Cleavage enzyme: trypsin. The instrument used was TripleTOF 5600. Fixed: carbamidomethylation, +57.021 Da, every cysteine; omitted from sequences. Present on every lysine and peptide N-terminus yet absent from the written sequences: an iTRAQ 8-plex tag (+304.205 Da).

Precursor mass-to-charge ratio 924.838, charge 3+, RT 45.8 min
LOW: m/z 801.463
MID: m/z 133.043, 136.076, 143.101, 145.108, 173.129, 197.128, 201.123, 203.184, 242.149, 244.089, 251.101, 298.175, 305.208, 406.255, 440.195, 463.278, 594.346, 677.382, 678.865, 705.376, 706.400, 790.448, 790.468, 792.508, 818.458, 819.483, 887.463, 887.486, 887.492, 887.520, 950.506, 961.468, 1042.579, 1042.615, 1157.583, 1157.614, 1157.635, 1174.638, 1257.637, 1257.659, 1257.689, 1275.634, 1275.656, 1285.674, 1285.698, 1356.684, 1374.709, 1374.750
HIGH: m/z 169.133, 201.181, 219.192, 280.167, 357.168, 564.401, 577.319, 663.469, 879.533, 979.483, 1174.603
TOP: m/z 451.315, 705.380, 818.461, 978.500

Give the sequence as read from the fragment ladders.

The 3+ precursor at m/z 924.838 corresponds to a neutral mass of 2771.492 Da.

Here is the y series, read from the C-terminus and starting from water plus a proton (19.018):
y1 451.315: +432.297 = K(+304.21)
y2 564.401: +113.086 = L/I
y3 663.469: +99.068 = V
y4 792.508: +129.039 = E
y5 879.533: +87.025 = S
y6 1042.615: +163.082 = Y
y7 1157.635: +115.020 = D
y8 1285.698: +128.063 = Q
Delta mass, final y ion to intact peptide (MH+): 1486.80 = residues not identified by this step

From a start of one proton (1.007), the b ions read from the N-terminal end:
b1 406.255: +405.248 = T with the terminal +304.21
b2 463.278: +57.023 = G
b3 577.319: +114.041 = N
b4 705.380: +128.061 = Q
b5 818.461: +113.081 = L/I
b6 978.500: +160.039 = C(+57.02)
b8 1174.603: +196.103 = maybe P + V; order not shown
b9 1275.656: +101.053 = T

Joining the ladders at b 1275.656 and y 1285.698: 212.15 = maybe L/I + V; order not shown

Together the steps give TGNQLC[196.103 Da]T[212.15 Da]QDYSEVLK, with each open stretch written as its mass. L is written for L/I.

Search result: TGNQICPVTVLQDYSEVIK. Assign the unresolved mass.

196.103: PV, 196.121 by calculation
212.15: VL, 212.152 by calculation
Whole peptide: calculated 2771.499 Da, measured 2771.492.

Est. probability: 99%
What each peak is: 451.315 (y1) | 564.401 (y2) | 663.469 (y3) | 792.508 (y4) | 879.533 (y5) | 1042.615 (y6) | 1157.635 (y7) | 1285.698 (y8) | 406.255 (b1) | 463.278 (b2) | 577.319 (b3) | 705.380 (b4) | 818.461 (b5) | 978.500 (b6) | 1174.603 (b8) | 1275.656 (b9) | 1374.750 (b10) | 961.468 (b6-NH3) | 1157.583 (b8-NH3) | 1257.659 (b9-H2O) | 677.382 (a4) | 790.468 (a5) | 169.133 (internal-PV-CO) | 173.129 (internal-VT-CO) | 197.128 (internal-PV) | 201.123 (internal-VT) | 242.149 (internal-QI) | 244.089 (internal-QD) | 251.101 (internal-YS) | 298.175 (internal-PVT) | 133.043 (C(cam) immonium) | 136.076 (Y immonium) | 305.208 (whole tag)